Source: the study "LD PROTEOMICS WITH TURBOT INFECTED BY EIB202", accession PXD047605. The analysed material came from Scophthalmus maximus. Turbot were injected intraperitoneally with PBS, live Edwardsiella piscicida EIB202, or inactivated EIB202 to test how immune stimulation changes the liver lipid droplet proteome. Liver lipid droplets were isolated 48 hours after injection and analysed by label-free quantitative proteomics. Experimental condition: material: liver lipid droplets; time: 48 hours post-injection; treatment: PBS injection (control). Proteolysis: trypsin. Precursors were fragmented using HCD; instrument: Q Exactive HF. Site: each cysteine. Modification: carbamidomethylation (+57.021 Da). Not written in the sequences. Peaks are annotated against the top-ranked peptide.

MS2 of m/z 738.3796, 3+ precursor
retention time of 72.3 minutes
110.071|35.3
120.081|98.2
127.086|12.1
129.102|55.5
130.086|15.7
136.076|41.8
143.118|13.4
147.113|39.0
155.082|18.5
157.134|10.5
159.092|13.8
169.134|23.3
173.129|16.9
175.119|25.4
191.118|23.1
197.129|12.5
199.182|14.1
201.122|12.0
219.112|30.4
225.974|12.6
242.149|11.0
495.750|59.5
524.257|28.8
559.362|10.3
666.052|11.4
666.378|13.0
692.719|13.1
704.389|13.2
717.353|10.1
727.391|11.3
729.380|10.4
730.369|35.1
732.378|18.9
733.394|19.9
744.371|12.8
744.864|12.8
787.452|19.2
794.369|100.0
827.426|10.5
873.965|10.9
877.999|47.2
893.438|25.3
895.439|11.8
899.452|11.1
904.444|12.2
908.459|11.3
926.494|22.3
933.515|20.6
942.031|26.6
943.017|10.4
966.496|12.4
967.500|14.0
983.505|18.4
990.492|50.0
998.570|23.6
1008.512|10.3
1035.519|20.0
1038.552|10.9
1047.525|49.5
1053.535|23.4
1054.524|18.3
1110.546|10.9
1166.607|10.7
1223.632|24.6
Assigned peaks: 120.08 = F immonium | 127.09 = internal-GP-CO | 129.10 = y1-H2O | 130.09 = y1-NH3 | 147.11 = y1 | 155.08 = internal-GP | 169.13 = internal-PV-CO | 173.13 = internal-SI-CO | 197.13 = internal-PV | 201.12 = internal-SI | 495.75 = y10 2+ | 524.26 = y11 2+ | 704.39 = b6 | 730.37 = b14-NH3 2+ | 732.38 = prec-H2O 3+ | 794.37 = y8 | 893.44 = y9 | 926.49 = y10-CH4SO | 966.50 = b8 | 967.50 = b19-H2O 2+ | 990.49 = y10 | 1035.52 = b9-H2O | 1047.53 = y11 | 1053.54 = b9 | 1166.61 = b10 | 1223.63 = b11
Match: IKFDSIFDSLGPVGGM(ox)LTGDK (very likely)
Molecular formula: C99H157N23O32S; Precursor error: +3.8 ppm; Intensity explained: 56%; Bond coverage: 8 of 20